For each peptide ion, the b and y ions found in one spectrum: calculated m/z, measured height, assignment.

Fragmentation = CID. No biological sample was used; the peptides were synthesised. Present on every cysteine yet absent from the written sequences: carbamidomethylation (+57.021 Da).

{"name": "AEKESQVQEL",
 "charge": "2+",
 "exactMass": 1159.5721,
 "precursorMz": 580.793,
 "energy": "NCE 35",
 "peaks": [[201.087, 50, "b(2)+"], [261.145, 140, "y(2)+"], [329.182, 80, "b(3)+"], [389.203, 350, "y(3)+"], [450.725, 70, "b(8)++"], [458.225, 130, "b(4)+"], [480.753, 30, "y(8)++"], [488.271, 300, "y(4)+"], [515.246, 999, "b(9)++"], [545.257, 160, "b(5)+"], [616.330, 90, "y(5)+"], [673.315, 420, "b(6)+"], [703.362, 70, "y(6)+"], [772.384, 689, "b(7)+"], [832.405, 150, "y(7)+"], [900.442, 569, "b(8)+"], [960.500, 180, "y(8)+"], [1029.485, 70, "b(9)+"]]}

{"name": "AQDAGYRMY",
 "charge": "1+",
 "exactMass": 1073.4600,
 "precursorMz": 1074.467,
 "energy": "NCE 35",
 "peaks": [[469.223, 10, "y(3)+"], [632.286, 10, "y(4)+"], [689.308, 20, "y(5)+"], [760.345, 999, "y(6)+"], [762.353, 120, "b(7)+"], [875.372, 60, "y(7)+"], [893.393, 50, "b(8)+"]]}

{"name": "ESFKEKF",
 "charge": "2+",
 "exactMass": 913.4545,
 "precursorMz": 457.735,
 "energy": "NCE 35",
 "peaks": [[166.086, 999, "y(1)+"], [294.181, 333, "y(2)+"], [375.195, 666, "b(6)++"], [393.213, 666, "y(6)++"], [423.224, 333, "y(3)+"], [551.319, 333, "y(4)+"], [698.387, 333, "y(5)+"], [749.383, 999, "b(6)+"]]}

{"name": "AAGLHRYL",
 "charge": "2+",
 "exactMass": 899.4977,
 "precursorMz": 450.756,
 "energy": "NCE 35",
 "peaks": [[132.102, 10, "y(1)+"], [143.081, 70, "b(2)+"], [200.103, 150, "b(3)+"], [295.165, 320, "y(2)+"], [303.677, 40, "b(6)++"], [313.187, 60, "b(4)+"], [351.208, 100, "y(5)++"], [379.719, 999, "y(6)++"], [385.209, 290, "b(7)++"], [415.238, 420, "y(7)++"], [588.325, 799, "y(4)+"], [606.347, 90, "b(6)+"], [701.409, 40, "y(5)+"], [758.431, 190, "y(6)+"], [769.410, 20, "b(7)+"]]}

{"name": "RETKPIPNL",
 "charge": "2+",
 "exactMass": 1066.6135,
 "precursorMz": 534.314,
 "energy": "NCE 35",
 "peaks": [[246.145, 50, "y(2)+"], [286.151, 20, "b(2)+"], [306.677, 30, "b(5)++"], [343.198, 609, "y(3)+"], [363.219, 20, "b(6)++"], [387.199, 10, "b(3)+"], [411.745, 70, "b(7)++"], [456.282, 20, "y(4)+"], [468.767, 100, "b(8)++"], [515.294, 120, "b(4)+"], [553.334, 30, "y(5)+"], [612.346, 20, "b(5)+"], [681.429, 10, "y(6)+"], [725.430, 999, "b(6)+"], [782.477, 10, "y(7)+"], [822.483, 20, "b(7)+"]]}

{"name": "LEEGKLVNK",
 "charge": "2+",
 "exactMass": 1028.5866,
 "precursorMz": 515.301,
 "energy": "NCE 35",
 "peaks": [[147.113, 20, "y(1)+"], [243.134, 500, "b(2)+"], [261.156, 170, "y(2)+"], [329.716, 30, "y(6)++"], [360.224, 110, "y(3)+"], [372.177, 80, "b(3)+"], [385.226, 609, "b(7)++"], [394.237, 410, "y(7)++"], [429.198, 30, "b(4)+"], [458.759, 350, "y(8)++"], [473.308, 210, "y(4)+"], [557.293, 60, "b(5)+"], [601.403, 60, "y(5)+"], [658.425, 460, "y(6)+"], [670.377, 70, "b(6)+"], [769.445, 400, "b(7)+"], [787.467, 999, "y(7)+"], [883.488, 140, "b(8)+"], [916.510, 100, "y(8)+"]]}

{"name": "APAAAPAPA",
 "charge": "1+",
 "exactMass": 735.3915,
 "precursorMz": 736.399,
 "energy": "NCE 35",
 "peaks": [[240.134, 110, "b(3)+"], [258.145, 20, "y(3)+"], [311.171, 200, "b(4)+"], [355.198, 420, "y(4)+"], [382.208, 450, "b(5)+"], [426.235, 120, "y(5)+"], [479.261, 210, "b(6)+"], [497.272, 380, "y(6)+"], [550.298, 999, "b(7)+"], [568.309, 100, "y(7)+"], [647.351, 200, "b(8)+"], [665.362, 40, "y(8)+"]]}

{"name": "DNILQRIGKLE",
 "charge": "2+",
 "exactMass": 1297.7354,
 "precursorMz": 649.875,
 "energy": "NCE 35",
 "peaks": [[230.077, 146, "b(2)+"], [261.145, 49, "y(2)+"], [343.161, 134, "b(3)+"], [370.706, 24, "b(6)++"], [389.239, 49, "y(3)+"], [422.256, 24, "y(7)++"], [446.261, 97, "y(4)+"], [455.759, 49, "b(8)++"], [456.245, 61, "b(4)+"], [478.798, 85, "y(8)++"], [519.806, 134, "b(9)++"], [535.340, 85, "y(9)++"], [559.345, 110, "y(5)+"], [576.348, 999, "b(10)++"], [584.304, 158, "b(5)+"], [592.362, 341, "y(10)++"], [715.446, 146, "y(6)+"], [740.405, 256, "b(6)+"], [843.505, 414, "y(7)+"], [853.489, 317, "b(7)+"], [910.510, 134, "b(8)+"], [956.589, 268, "y(8)+"], [1038.605, 134, "b(9)+"], [1069.673, 37, "y(9)+"], [1151.690, 12, "b(10)+"]]}

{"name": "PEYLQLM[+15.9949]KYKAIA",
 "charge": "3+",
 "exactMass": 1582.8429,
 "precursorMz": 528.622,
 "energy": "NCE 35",
 "peaks": [[203.139, 47, "y(2)+"], [227.103, 270, "b(2)+"], [347.218, 12, "y(6)++"], [390.166, 129, "b(3)+"], [402.271, 35, "y(4)+"], [420.736, 47, "y(7)++"], [503.250, 141, "b(4)+"], [510.265, 35, "b(8)++"], [541.307, 71, "y(9)++"], [565.334, 141, "y(5)+"], [591.797, 24, "b(9)++"], [597.849, 129, "y(10)++"], [631.309, 259, "b(5)+"], [655.844, 129, "b(10)++"], [679.381, 999, "y(11)++"], [691.363, 200, "b(11)++"], [693.429, 153, "y(6)+"], [744.393, 599, "b(6)+"], [747.905, 270, "b(12)++"], [840.465, 71, "y(7)+"], [891.428, 35, "b(7)+"], [953.549, 35, "y(8)+"], [1182.586, 24, "b(9)+"]]}

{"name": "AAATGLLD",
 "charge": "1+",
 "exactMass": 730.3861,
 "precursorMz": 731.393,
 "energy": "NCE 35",
 "peaks": [[247.129, 23, "y(2)+"], [315.166, 23, "b(4)+"], [372.188, 45, "b(5)+"], [417.234, 34, "y(4)+"], [485.272, 500, "b(6)+"], [518.282, 238, "y(5)+"], [589.319, 148, "y(6)+"], [598.356, 999, "b(7)+"]]}

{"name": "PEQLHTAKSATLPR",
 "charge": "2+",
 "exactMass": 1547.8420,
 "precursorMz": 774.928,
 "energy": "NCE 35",
 "peaks": [[227.103, 20, "b(2)+"], [272.172, 100, "y(2)+"], [355.161, 340, "b(3)+"], [385.256, 50, "y(3)+"], [468.245, 130, "b(4)+"], [486.303, 70, "y(4)+"], [532.280, 100, "b(10)++"], [541.309, 120, "y(10)++"], [557.341, 160, "y(5)+"], [597.851, 110, "y(11)++"], [605.304, 300, "b(5)+"], [639.346, 40, "b(12)++"], [644.373, 699, "y(6)+"], [661.881, 529, "y(12)++"], [687.872, 280, "b(13)++"], [706.352, 100, "b(6)+"], [726.402, 180, "y(13)++"], [777.389, 40, "b(7)+"], [843.505, 619, "y(8)+"], [905.484, 170, "b(8)+"], [944.552, 999, "y(9)+"], [992.516, 30, "b(9)+"], [1063.553, 220, "b(10)+"], [1081.611, 959, "y(10)+"], [1164.601, 50, "b(11)+"], [1194.695, 220, "y(11)+"], [1277.685, 190, "b(12)+"], [1322.754, 40, "y(12)+"], [1374.738, 20, "b(13)+"]]}

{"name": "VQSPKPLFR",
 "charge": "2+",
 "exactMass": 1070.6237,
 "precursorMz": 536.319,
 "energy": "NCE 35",
 "peaks": [[175.119, 41, "y(1)+"], [228.134, 155, "b(2)+"], [315.166, 134, "b(3)+"], [322.187, 41, "y(2)+"], [330.713, 41, "y(5)++"], [379.240, 62, "y(6)++"], [422.756, 577, "y(7)++"], [435.271, 21, "y(3)+"], [486.785, 587, "y(8)++"], [532.324, 93, "y(4)+"], [660.419, 31, "y(5)+"], [757.472, 639, "y(6)+"], [844.504, 999, "y(7)+"], [897.519, 41, "b(8)+"], [972.562, 72, "y(8)+"]]}

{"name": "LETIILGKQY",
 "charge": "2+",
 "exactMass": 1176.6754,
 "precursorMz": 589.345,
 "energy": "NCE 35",
 "peaks": [[182.081, 180, "y(1)+"], [243.134, 160, "b(2)+"], [310.140, 240, "y(2)+"], [344.182, 120, "b(3)+"], [434.779, 50, "b(8)++"], [438.235, 160, "y(3)+"], [457.266, 140, "b(4)+"], [468.282, 60, "y(8)++"], [495.256, 999, "y(4)+"], [498.808, 619, "b(9)++"], [532.803, 20, "y(9)++"], [570.350, 290, "b(5)+"], [608.340, 500, "y(5)+"], [683.434, 460, "b(6)+"], [721.424, 420, "y(6)+"], [740.455, 120, "b(7)+"], [834.508, 90, "y(7)+"], [868.550, 440, "b(8)+"], [935.556, 270, "y(8)+"], [996.609, 729, "b(9)+"]]}